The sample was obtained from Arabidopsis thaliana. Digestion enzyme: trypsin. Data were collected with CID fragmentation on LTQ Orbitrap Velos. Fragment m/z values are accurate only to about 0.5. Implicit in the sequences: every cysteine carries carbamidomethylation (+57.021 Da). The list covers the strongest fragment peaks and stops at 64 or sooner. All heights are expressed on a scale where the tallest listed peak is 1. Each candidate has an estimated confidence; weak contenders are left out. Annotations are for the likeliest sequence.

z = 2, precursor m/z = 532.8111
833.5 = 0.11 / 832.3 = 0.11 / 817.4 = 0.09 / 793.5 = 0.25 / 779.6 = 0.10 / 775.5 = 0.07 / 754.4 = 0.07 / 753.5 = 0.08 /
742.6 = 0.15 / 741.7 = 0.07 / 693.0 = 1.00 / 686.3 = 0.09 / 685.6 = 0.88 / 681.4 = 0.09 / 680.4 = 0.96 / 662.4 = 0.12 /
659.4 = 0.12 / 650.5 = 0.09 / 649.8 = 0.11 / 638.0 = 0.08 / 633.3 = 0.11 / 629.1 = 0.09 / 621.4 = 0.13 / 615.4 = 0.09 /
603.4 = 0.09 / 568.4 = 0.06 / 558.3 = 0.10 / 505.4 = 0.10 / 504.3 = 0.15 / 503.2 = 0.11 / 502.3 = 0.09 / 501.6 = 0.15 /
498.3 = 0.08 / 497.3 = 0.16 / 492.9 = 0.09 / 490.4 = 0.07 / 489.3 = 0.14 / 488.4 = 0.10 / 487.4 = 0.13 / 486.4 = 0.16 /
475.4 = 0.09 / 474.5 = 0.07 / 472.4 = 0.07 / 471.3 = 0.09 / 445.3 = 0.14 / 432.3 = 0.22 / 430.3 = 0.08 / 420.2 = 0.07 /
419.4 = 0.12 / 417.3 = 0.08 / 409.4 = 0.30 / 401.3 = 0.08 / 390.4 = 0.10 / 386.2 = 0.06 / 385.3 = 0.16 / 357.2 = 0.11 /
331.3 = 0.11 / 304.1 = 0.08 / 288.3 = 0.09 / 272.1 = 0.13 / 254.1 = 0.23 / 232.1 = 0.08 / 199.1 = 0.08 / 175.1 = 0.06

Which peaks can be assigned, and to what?
y1 +R: 175.1
y2 +G: 232.1
y3 +V: 331.3
y4 +T: 432.3
y6 +FT: 680.4
y7 +I: 793.5
b3 +GTI: 272.1
b4 +I: 385.3
b6 +FT: 633.3
b8 +TV: 833.5
y6-H2O: 662.4
y7-H2O: 775.5
b3-H2O: 254.1
b6-H2O: 615.4
a4: 357.2
y9^2 or a5: 504.3
y6 13C: 681.4

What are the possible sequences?
GTIIFTTVGR - almost certain, 99%